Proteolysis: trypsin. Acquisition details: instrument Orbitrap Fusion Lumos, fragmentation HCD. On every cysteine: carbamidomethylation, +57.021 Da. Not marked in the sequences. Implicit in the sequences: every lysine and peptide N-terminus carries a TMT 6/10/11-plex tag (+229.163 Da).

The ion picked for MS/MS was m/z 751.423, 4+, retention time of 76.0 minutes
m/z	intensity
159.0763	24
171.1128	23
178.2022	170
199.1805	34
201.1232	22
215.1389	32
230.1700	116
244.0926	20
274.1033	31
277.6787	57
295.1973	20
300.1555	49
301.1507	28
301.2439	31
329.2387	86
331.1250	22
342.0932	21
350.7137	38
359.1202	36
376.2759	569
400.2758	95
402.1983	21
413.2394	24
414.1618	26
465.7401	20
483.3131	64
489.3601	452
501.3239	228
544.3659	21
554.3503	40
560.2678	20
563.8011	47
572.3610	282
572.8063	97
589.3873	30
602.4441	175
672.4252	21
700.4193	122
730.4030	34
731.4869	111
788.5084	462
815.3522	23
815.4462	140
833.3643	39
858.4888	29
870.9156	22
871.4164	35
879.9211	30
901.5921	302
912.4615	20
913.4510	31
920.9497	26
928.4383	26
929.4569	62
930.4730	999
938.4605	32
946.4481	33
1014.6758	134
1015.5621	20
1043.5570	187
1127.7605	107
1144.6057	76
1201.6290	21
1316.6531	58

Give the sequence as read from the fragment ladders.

From precursor m/z 751.423 and charge 4+, the neutral mass comes to 3001.663 Da.

y-ion ladder, read starting at the C-terminus, from H2O plus a proton (19.018):
y1 376.2759: +357.2581 = K(+229.16)
y2 489.3601: +113.0842 = L/I
y3 602.4441: +113.0840 = L/I
y4 731.4869: +129.0428 = E
y5 788.5084: +57.0215 = G
y6 901.5921: +113.0837 = L/I
y7 1014.6758: +113.0837 = L/I
y8 1127.7605: +113.0847 = L/I
Subtracting the last y ion from MH+: 1874.91 = a gap that this step does not resolve

From the N-terminus, the b series, with one proton (1.007) as its origin:
b1 329.2387: +328.2314 = V with the terminal +229.16
b2 400.2758: +71.0371 = A
b3 501.3239: +101.0481 = T
b4 572.3610: +71.0371 = A
b5 700.4193: +128.0583 = Q
b6 815.4462: +115.0269 = D
b7 930.4730: +115.0268 = D
b8 1043.5570: +113.0840 = L/I
b9 1144.6057: +101.0487 = T
b10 1201.6290: +57.0233 = G
b11 1316.6531: +115.0241 = D

Across the two ladders, b 1316.6531 to the complement of y 1127.7605: 559.26 = a gap that this step does not resolve

Together the steps give VATAQDDLTGD<559.26>LLLGELLK, with each open stretch written as its mass. Leu and Ile weigh the same, so both are written L.

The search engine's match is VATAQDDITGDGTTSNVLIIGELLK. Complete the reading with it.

The gap of 559.26 is GTTSNV, calculated 559.260.
Whole peptide: calculated 3001.659 Da, measured 3001.663.

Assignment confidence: high, 99%
Fragment matches:
159.0763	int. TG
171.1128	int. IG
215.1389	int. IT
230.1700	intact tag
244.0926	int. QD
274.1033	int. TGD
300.1555	int. IGE
301.1507	int. TAQ
301.2439	a1
329.2387	b1
331.1250	int. TGDG
359.1202	int. QDD
376.2759	y1
400.2758	b2
402.1983	int. TSNV
413.2394	int. IIGE
483.3131	b3-H2O
489.3601	y2
501.3239	b3
544.3659	a4
554.3503	b4-H2O
572.3610	b4
602.4441	y3
672.4252	a5
700.4193	b5
731.4869	y4
788.5084	y5
815.4462	b6
901.5921	y6
912.4615	b7-H2O
913.4510	b7-NH3
930.4730	b7
1014.6758	y7
1015.5621	a8
1043.5570	b8
1127.7605	y8
1144.6057	b9
1201.6290	b10
1316.6531	b11